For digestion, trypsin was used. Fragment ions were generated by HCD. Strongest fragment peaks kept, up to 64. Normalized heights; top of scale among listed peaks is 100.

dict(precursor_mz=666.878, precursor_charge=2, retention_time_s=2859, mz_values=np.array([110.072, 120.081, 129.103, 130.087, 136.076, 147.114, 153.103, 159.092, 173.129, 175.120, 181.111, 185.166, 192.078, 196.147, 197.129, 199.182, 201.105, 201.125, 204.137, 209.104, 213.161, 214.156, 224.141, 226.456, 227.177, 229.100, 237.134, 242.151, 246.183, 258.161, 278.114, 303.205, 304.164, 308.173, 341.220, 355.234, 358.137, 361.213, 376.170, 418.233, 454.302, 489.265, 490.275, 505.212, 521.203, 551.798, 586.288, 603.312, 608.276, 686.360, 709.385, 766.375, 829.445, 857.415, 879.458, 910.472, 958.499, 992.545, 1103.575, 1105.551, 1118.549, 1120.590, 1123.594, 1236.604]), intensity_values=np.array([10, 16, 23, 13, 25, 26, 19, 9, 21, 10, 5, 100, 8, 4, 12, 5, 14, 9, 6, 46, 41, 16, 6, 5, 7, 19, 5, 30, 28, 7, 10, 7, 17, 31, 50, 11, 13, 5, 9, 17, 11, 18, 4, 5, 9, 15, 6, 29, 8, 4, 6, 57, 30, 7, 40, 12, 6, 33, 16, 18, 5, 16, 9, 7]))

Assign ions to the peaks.
147.11 y1, 246.18 y2, 361.21 y3, 418.23 y4, 489.27 y5, 603.31 y6, 766.38 y7, 879.46 y8, 992.55 y9, 213.16 b2, 341.22 b3, 454.30 b4, 129.10 y1-18, 130.09 y1-17, 586.29 y6-17, 1103.58 y10-17, 551.80 y10-18^2+, 185.17 a2, 199.18 int LL-28, 214.16 int IQ-28, 227.18 int LL, 242.15 int IQ, 278.11 int YN, 355.23 int IQL, 358.14 int NAGD, 136.08 imm Y

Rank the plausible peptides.
* VIQLLYNAGDVK, very high, 99%

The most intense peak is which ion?
At m/z 185.166: a2, corresponding to the first 2 residues (VI), charge 1+, minus CO.

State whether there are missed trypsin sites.
Zero.

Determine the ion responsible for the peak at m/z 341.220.
That peak, m/z 341.220, is b3: the first 3 residues (VIQ), charge 1+.